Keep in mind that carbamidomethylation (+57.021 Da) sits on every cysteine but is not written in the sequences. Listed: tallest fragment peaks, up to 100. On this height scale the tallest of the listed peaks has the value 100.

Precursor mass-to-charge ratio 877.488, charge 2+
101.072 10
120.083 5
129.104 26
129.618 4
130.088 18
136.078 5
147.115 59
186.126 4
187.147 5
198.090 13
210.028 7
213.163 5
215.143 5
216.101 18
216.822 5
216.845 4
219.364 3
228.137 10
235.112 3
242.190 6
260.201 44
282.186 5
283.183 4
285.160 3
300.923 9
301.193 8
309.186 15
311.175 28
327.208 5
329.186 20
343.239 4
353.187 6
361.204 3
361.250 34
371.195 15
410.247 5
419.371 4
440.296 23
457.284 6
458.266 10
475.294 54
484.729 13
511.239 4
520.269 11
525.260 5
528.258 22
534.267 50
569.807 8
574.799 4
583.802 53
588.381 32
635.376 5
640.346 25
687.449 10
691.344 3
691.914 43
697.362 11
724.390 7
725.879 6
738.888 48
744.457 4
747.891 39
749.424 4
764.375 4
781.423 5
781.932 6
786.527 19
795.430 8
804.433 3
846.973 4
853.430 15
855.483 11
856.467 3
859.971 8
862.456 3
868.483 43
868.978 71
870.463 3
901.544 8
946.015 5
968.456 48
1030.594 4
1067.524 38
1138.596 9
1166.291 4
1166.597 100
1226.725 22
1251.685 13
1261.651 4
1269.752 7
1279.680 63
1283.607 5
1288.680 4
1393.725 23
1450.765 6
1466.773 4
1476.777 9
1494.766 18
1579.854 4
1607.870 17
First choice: GAQDRPVEDVVINTIK
Confidence: 99%
PTMs: none
Calculated monoisotopic mass: 1752.9370 Da
Share of listed intensity explained: 83%
Protein match: Peptidyl-prolyl cis-trans isomerase (BTBSAS_220004, A0A1D2LSK3)
Organism: Brochothrix thermosphacta
Stretches of unproven order: G1-Q3, P6-V7
Marked peaks: {"y1": 147.115, "y2": 260.201, "y3": 361.250, "y4": 475.294, "y5": 588.381, "y6": 687.449, "y7": 786.527, "y8": 901.544, "y9": 1030.594, "y11": 1226.725, "y12^2": 691.914, "y13^2": 749.424, "b5": 528.258, "b7": 724.390, "b8": 853.430, "b9": 968.456, "b9^2": 484.729, "b10": 1067.524, "b10^2": 534.267, "b11": 1166.597, "b11^2": 583.802, "b12": 1279.680, "b12^2": 640.346, "b13": 1393.725, "b13^2": 697.362, "b14": 1494.766, "b14^2": 747.891, "b15": 1607.870, "b15^2": 804.433, "y1-H2O": 129.104, "y1-NH3": 130.088, "y2-H2O": 242.190, "y3-H2O": 343.239, "y4-H2O": 457.284, "y4-NH3": 458.266, "b10-H2O^2": 525.260, "b11-H2O^2": 574.799, "b14-H2O": 1476.777, "b14-H2O^2": 738.888, "b15-H2O^2": 795.430, "a2": 101.072, "a11": 1138.596, "a12": 1251.685, "a14": 1466.773, "prec-H2O^2": 868.483, "prec-NH3^2": 868.978, "internal-TI-CO": 187.147, "internal-NT-H2O": 198.090, "internal-VI": 213.163, "internal-TI": 215.143, "internal-NT": 216.101, "internal-IN": 228.137, "internal-INT-H2O": 311.175, "internal-VIN": 327.208, "internal-INT": 329.186}

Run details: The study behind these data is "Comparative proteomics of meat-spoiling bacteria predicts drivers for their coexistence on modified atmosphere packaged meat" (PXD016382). The sample: material: bacterial cells; medium: meat simulation medium; time: exponential growth phase. The peptides come from proteins digested with trypsin. These are HCD spectra acquired on Q Exactive HF-X.